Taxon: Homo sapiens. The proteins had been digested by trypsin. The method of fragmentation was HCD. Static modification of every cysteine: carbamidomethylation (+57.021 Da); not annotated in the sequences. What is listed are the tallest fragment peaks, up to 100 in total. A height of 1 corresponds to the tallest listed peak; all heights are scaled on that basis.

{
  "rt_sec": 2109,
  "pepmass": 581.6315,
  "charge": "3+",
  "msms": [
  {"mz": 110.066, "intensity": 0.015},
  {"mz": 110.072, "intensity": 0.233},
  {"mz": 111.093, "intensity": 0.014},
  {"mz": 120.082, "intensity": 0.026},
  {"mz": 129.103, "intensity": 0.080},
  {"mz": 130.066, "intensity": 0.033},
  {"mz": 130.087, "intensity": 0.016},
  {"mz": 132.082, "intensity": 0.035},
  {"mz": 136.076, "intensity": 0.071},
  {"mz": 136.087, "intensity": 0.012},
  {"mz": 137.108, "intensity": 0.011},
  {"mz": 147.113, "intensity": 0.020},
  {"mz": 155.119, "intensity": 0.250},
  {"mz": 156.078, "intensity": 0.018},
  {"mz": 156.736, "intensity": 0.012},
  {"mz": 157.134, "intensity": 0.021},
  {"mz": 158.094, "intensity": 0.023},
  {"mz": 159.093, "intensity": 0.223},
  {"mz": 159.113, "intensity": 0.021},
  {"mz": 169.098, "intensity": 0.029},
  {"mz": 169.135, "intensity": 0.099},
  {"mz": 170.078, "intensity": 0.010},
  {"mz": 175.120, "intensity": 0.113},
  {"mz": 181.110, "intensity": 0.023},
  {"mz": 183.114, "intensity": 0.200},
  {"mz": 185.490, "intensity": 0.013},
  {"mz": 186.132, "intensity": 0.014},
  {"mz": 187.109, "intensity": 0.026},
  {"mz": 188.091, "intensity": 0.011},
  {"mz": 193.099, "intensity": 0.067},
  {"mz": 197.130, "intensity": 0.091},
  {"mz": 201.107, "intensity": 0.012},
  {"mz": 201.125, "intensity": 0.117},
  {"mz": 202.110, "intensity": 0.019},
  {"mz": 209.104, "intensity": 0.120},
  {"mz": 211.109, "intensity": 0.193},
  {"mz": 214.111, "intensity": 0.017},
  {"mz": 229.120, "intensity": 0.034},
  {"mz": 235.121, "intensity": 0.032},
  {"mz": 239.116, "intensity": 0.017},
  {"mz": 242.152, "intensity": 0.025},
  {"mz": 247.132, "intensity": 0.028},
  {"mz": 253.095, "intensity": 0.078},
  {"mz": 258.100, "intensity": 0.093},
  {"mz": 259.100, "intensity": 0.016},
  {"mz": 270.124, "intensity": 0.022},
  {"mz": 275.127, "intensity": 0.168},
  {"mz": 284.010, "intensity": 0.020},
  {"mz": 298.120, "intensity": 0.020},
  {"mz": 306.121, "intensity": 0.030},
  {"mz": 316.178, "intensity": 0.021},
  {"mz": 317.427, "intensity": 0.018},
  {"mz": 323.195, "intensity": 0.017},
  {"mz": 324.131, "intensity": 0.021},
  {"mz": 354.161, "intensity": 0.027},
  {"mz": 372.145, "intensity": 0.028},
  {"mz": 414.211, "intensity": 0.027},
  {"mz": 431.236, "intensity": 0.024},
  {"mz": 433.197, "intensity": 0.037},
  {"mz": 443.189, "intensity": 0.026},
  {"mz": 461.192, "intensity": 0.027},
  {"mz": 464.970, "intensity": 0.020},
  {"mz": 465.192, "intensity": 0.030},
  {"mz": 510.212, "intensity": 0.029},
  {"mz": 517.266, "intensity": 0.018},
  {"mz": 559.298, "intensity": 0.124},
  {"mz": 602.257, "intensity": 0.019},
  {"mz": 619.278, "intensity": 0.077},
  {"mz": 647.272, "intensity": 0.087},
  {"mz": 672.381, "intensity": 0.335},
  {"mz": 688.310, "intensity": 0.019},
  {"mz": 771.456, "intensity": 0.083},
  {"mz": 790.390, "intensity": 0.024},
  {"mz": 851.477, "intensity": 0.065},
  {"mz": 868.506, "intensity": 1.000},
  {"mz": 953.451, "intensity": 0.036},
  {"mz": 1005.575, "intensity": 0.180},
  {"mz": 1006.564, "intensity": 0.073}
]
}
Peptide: (ac)-VSWADHHPVLQQQR
Confidence: very strong
Other contenders: none
Modified residues: acetylation on the N-terminus | Chemical formula: C77H115N25O22 | Precursor mass error: +4.5 ppm | Backbone bonds with an ion: 8 of 13 | Organism: Homo sapiens | Neutral mass: 1741.873 Da
Matched peaks:
imm. H 110.072
y1-NH3 158.094
imm. W 159.093
int PV-CO 169.135
y1 175.120
int PV 197.130
a2 201.125
b2-H2O 211.109
b2 229.120
int HP 235.121
int LQ 242.152
int HH-CO 247.132
int DH 253.095
int HH 275.127
int ADH 324.131
y3-NH3 414.211
y3 431.236
int ADHH 461.192
int WADH 510.212
y4 559.298
y5 672.381
y6 771.456
y7-NH3 851.477
y7 868.506
y8 1005.575